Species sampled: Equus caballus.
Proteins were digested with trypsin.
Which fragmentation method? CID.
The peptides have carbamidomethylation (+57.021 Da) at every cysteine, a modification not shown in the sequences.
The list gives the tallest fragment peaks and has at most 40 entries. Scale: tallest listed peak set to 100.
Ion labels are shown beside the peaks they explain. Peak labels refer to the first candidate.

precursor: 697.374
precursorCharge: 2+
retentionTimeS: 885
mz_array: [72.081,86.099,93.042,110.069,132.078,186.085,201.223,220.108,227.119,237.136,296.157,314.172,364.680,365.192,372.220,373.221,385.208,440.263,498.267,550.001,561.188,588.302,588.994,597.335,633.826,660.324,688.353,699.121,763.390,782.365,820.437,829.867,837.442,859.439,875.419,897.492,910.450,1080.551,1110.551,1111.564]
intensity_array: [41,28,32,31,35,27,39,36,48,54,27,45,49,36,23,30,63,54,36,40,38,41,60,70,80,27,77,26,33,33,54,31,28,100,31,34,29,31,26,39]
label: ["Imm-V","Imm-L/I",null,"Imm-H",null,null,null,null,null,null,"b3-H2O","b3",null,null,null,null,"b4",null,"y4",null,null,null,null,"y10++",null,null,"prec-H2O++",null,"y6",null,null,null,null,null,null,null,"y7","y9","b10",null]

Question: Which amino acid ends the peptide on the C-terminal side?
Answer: The residue is lysine (K).

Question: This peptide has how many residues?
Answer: Number of residues: 12.

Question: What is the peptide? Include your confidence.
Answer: {"AELAVFHQDVHK": "probable"}